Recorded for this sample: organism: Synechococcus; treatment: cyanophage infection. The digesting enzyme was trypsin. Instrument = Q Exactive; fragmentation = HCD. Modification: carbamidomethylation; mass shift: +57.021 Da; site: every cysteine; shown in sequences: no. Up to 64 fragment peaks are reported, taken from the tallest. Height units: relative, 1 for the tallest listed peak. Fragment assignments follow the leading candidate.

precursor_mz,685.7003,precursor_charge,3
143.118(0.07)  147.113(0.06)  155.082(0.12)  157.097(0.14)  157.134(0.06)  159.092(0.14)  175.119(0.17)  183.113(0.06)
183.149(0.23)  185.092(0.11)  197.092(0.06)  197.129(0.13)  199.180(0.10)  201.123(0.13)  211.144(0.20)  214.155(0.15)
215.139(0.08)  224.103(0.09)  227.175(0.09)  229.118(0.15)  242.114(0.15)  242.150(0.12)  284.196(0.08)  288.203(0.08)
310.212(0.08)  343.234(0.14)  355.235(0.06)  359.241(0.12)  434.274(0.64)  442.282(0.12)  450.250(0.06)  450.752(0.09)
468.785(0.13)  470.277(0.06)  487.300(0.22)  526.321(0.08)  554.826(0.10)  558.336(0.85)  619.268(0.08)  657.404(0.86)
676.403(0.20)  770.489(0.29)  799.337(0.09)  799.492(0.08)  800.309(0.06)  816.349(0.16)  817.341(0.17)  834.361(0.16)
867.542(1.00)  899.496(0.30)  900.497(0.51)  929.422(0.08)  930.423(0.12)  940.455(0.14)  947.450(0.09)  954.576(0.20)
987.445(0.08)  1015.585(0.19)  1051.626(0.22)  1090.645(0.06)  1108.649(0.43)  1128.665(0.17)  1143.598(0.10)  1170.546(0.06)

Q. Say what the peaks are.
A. 175.12 = y1 +R, 288.20 = y2 +L, 359.24 = y3 +A, 487.30 = y4 +Q, 558.34 = y5 +A, 657.40 = y6 +V, 770.49 = y7 +L, 867.54 = y8 +P, 434.27 = y8 2+, 954.58 = y9 +S, 1051.63 = y10 +P, 526.32 = y10 2+, 1108.65 = y11 +G, 554.83 = y11 2+, 229.12 = b2 +LD, 619.27 = b5 +FNE, 834.36 = b7 +NT, 947.45 = b8 +I, 470.28 = y4-NH3, 468.79 = y9-H2O 2+, 1090.65 = y11-H2O, 816.35 = b7-H2O, 817.34 = b7-NH3, 930.42 = b8-NH3, 987.45 = b9-NH3, 1170.55 = b11-H2O, 201.12 = a2, 155.08 = internal-GP, 157.10 = internal-PS-CO, 183.15 = internal-PL-CO, 185.09 = internal-PS, 197.13 = internal-TI-H2O, 211.14 = internal-PL, 215.14 = internal-TI, 224.10 = internal-GPS-H2O, 242.11 = internal-GPS, 284.20 = internal-LVA, 310.21 = internal-PLV

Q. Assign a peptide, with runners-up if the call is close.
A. LDFNENTIGPSPLVAQALR, high, 99%

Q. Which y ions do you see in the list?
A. y1, y2, y3, y4, y5, y6, y7, y8, y9, y10 and y11.

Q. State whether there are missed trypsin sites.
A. Missed sites: 0.

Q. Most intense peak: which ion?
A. m/z 867.542 corresponds to y8, i.e. the last 8 residues (PLVAQALR), charge 1+.

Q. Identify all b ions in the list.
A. b2, b5, b7 and b8.